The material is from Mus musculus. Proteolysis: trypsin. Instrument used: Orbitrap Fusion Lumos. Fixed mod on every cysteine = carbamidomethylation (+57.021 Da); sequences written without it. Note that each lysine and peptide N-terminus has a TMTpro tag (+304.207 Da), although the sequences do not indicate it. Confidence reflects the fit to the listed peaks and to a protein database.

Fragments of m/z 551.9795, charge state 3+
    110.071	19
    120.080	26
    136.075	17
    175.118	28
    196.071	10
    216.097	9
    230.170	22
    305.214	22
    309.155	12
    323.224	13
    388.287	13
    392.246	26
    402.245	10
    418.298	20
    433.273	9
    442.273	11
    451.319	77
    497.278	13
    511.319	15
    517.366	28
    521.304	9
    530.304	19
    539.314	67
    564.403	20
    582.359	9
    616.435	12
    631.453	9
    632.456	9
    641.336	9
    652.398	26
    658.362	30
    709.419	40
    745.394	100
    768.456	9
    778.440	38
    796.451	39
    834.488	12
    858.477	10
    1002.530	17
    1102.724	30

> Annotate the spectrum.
{"175.12": "y1", "402.25": "y3", "530.30": "y4", "658.36": "y5", "745.39": "y6", "858.48": "y7", "1002.53": "y9", "392.25": "b1", "539.31": "b2", "652.40": "b3", "709.42": "b4", "796.45": "b5", "641.34": "y5-NH3", "521.30": "b2-H2O", "778.44": "b5-H2O", "511.32": "a2", "768.46": "a5", "216.10": "int SQ", "120.08": "imm. F", "305.21": "whole tag"}

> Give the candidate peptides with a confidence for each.
SFLGSISQQNIR (99%)